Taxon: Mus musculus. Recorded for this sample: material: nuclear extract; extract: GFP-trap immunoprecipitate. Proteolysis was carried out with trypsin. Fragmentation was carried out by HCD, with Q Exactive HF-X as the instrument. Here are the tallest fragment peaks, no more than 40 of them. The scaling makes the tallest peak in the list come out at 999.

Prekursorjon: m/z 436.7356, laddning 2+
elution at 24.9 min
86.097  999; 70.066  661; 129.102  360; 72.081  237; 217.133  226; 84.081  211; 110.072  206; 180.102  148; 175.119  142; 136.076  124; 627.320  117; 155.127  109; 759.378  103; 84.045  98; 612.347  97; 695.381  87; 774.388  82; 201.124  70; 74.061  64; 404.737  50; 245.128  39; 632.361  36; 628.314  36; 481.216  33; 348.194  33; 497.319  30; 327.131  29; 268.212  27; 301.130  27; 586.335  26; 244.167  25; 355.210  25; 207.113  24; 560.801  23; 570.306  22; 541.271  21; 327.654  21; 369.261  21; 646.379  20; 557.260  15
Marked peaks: 155.127 -> y1+ +K[Label:13C(6)15N(2)] | 268.212 -> y2+ +L | 369.261 -> y3+ +T | 497.319 -> y4+ +Q | 612.347 -> y5+ +D | 759.378 -> y6+ +M[Oxidation] | 695.381 -> y6-CH4SO+ | 404.737 -> prec-CH4SO++ | 74.061 -> Imm-T | 84.045 -> Imm-Q-NH3 | 86.097 -> Imm-L/I
Best candidate: IM[Oxidation]DQTLK[Label:13C(6)15N(2)]
Match confidence: 0.95
Could also be: none in contention
Chemical formula: C30[13C]6H65N7[15N]2O13S
Theoretical neutral mass: 871.4565 Da
Bonds covered: 6 of 6
From protein: Tropomyosin 1, alpha (Tpm1, Q8BP43)
Protein positions: 199-205
Taxon: Mus musculus